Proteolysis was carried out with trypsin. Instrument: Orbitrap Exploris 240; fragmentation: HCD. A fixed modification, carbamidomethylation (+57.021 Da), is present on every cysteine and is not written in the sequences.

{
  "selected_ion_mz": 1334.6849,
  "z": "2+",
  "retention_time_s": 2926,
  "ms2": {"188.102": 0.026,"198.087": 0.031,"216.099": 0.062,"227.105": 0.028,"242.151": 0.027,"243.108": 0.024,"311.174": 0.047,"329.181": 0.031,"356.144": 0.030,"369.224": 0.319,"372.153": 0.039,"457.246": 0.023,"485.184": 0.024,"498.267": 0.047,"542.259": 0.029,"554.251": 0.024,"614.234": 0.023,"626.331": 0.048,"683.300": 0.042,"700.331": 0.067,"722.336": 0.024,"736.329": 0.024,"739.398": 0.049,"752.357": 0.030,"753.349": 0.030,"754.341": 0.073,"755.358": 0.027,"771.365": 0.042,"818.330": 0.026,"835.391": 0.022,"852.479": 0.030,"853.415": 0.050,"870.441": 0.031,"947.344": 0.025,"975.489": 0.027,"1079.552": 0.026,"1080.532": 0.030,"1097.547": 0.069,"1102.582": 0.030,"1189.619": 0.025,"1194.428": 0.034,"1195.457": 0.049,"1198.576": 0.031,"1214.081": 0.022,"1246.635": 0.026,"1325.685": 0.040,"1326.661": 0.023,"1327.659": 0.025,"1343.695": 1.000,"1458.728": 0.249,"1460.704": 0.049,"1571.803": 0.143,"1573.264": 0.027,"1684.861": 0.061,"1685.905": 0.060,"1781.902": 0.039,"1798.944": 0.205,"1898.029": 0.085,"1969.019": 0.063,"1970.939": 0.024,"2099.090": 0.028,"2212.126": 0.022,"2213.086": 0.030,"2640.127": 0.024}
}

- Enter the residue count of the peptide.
  The peptide is 24 residues long.

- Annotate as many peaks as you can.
  y3 +PPR at 369.224; y4 +E at 498.267; y5 +Q at 626.331; y6 +L at 739.398; y7 +L at 852.479; y9 +SY at 1102.582; y10 +S at 1189.619; y11 +G at 1246.635; y12 +P at 1343.695; y13 +D at 1458.728; y14 +L at 1571.803; y15 +L at 1684.861; y16 +N at 1798.944; y17 +V at 1898.029; y18 +A at 1969.019; y20 +NE at 2212.126; b2 +NT at 216.099; b3 +I at 329.181; b4 +Q at 457.246; b6 +NE at 700.331; b7 +A at 771.365; b8 +V at 870.441; b10 +NL at 1097.547; b12 +LD at 1325.685; y12-NH3 at 1326.661; y16-NH3 at 1781.902; b2-H2O at 198.087; b3-H2O at 311.174; b5-NH3 at 554.251; b6-NH3 at 683.300; b7-H2O at 753.349; b7-NH3 at 754.341; b8-NH3 at 853.415; b10-H2O at 1079.552; b10-NH3 at 1080.532; a2 at 188.102; int(EP) at 227.105; int(IQ) at 242.151; int(QN) at 243.108; int(QNE) at 372.153; y12-NH3 13C at 1327.659

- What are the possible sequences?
    NTIQNEAVNLLDPGSSYLLQEPPR: 0.99

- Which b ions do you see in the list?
  b2, b3, b4, b6, b7, b8, b10 and b12.

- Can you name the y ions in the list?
  y3, y4, y5, y6, y7, y9, y10, y11, y12, y13, y14, y15, y16, y17, y18 and y20.

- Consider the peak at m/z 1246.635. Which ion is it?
  mz=1246.635; ion=y11; description=the last 11 residues (GSSYLLQEPPR), charge 1+